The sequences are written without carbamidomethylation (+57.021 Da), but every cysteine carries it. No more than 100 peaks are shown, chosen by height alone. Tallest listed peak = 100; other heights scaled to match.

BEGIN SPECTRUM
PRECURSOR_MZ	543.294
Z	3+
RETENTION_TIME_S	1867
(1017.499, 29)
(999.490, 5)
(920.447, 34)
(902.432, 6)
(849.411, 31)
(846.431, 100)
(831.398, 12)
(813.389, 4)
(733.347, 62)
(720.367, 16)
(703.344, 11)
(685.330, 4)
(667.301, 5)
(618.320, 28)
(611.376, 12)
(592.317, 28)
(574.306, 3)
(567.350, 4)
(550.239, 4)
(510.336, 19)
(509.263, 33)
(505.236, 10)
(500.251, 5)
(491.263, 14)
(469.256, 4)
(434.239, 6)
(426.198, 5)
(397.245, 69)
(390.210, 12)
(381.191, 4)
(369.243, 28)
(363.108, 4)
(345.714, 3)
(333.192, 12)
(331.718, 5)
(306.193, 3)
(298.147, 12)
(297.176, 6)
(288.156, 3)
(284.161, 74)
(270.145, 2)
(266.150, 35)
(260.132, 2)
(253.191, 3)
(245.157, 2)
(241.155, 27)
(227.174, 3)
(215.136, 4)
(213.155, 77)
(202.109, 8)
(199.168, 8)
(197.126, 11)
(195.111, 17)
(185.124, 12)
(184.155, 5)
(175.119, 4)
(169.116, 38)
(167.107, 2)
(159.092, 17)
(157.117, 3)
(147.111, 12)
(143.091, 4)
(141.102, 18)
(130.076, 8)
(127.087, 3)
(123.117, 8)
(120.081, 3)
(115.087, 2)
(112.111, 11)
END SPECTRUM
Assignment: (+26.02)-VSALLTPAEQTGTWK
How sure: 90%
Protein: Apolipoprotein B-100 (APOB, P04114); Protein's organism: Homo sapiens; Order not fixed by the main ion series: V1-A3, L5-T6, Q10-T11
Fragment annotation: 147.111 = y1, 159.092 = imm(W), 195.111 = b2-H2O, 227.174 = internal LL, 266.150 = b3-H2O, 270.145 = internal TPA, 284.161 = b3, 333.192 = y2, 397.245 = b4, 426.198 = internal PAEQ, 434.239 = y3, 491.263 = y4, 500.251 = y9-H2O 2+, 611.376 = b6, 703.344 = y6-NH3, 720.367 = y6, 831.398 = y7-H2O, 849.411 = y7, 902.432 = y8-H2O, 920.447 = y8, 999.490 = y9-H2O, 1017.499 = y9

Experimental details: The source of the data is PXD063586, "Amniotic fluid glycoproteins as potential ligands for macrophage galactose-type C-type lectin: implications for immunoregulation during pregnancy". The sample derives from Homo sapiens. Conditions of this sample: material: amniotic fluid. Proteolytic enzyme: trypsin. The peptides were measured on Orbitrap Exploris 480.